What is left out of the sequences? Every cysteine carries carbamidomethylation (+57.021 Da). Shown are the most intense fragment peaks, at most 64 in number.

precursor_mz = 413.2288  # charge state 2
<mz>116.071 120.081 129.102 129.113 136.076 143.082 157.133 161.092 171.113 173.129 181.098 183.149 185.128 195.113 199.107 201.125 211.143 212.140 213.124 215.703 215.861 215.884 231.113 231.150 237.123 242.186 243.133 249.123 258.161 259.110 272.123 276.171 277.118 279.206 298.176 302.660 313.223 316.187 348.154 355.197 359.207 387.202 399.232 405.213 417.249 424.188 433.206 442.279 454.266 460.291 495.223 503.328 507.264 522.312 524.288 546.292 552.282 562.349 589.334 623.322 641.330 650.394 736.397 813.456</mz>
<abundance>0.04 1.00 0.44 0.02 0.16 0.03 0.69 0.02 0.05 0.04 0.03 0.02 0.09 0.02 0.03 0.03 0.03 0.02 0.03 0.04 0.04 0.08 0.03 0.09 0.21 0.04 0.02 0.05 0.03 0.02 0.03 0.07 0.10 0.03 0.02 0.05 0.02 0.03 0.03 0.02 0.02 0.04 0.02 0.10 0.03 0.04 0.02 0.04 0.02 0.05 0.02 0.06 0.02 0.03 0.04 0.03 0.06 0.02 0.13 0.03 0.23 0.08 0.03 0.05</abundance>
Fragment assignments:
ion	m/z
y2	237.123
y5	641.330
b2	185.128
b3	313.223
b4	460.291
b5	589.334
b6	736.397
y3-H2O	348.154
y4-H2O	495.223
y5-H2O	623.322
b4-H2O	442.279
a2	157.133
int IK	242.186
int FE-CO	249.123
int FE-H2O	259.110
int KF	276.171
int FE	277.118
int KFE-H2O	387.202
int KFE	405.213
int FEF	424.188
int KFEF	552.282
Imm-F	120.081
Peptide call: AIKFEFA
Probability correct: 0.95
Chemical formula: C41H60N8O10; Calculated monoisotopic mass: 824.4432 Da; Precursor error: -0.2 ppm; Cleavages seen: 5 of 6; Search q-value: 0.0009; Precursor neutral mass: 824.443 Da; Order not shown by the fragments: A1-I2

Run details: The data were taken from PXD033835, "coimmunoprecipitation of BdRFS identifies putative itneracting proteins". The sample analysed here came from Brachypodium distachyon. Sample conditions: material: leaf; health: healthy; extract: co-immunoprecipitation eluate, in-gel trypsin digest. Digestion was done with trypsin. Acquisition details: instrument Q Exactive HF, fragmentation HCD.